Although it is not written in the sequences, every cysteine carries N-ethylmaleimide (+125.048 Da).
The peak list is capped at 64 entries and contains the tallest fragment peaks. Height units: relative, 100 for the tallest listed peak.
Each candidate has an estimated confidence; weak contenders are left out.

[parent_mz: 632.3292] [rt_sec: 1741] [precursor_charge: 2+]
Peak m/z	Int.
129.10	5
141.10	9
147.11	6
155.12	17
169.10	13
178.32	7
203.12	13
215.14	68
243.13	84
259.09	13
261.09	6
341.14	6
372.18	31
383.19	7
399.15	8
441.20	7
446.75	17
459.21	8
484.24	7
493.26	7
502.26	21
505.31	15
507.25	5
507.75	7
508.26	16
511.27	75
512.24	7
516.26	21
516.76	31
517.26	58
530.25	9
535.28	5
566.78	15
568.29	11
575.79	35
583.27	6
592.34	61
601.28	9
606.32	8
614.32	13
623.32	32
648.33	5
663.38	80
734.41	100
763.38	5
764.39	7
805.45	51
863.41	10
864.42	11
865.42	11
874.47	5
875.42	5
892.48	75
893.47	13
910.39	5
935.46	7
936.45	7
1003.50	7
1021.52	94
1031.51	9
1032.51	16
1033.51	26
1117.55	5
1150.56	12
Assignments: y(1) = 147.11 | y(4) = 505.31 | y(5) = 592.34 | y(6) = 663.38 | y(7) = 734.41 | y(8) = 805.45 | y(9) = 892.48 | y(9)^2+ = 446.75 | y(10) = 1021.52 | y(10)^2+ = 511.27 | y(11) = 1150.56 | y(11)^2+ = 575.79 | b(2) = 243.13 | b(3) = 372.18 | b(4) = 459.21 | b(5) = 530.25 | b(6) = 601.28 | b(11) = 1117.55 | y(1)-H2O = 129.10 | y(9)-H2O = 874.47 | y(10)-H2O^2+ = 502.26 | y(11)-H2O^2+ = 566.78 | b(4)-H2O = 441.20 | b(5)-H2O = 512.24 | b(6)-H2O = 583.27 | a(2) = 215.14 | prec-H2O^2+ = 623.32 | internal-EE = 259.09
Match: LEESAAASTTRK (confidence 99%)
Modifications: none
Formula: C51H90N16O21
Calculated monoisotopic mass: 1262.6466 Da
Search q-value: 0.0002
Protein's organism: Rhodotorula toruloides
Precursor neutral mass: 1262.644 Da
Residues the ladder does not order: T9-R11

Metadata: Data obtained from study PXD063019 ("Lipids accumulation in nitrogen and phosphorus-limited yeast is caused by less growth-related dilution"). The study's record names Yarrowia lipolytica and Rhodotorula toruloides. The sample: strain: IFO0880; material: cells; method: label-free data-dependent acquisition, Orbitrap Fusion Lumos. enzyme=trypsin. Fragmentation by HCD.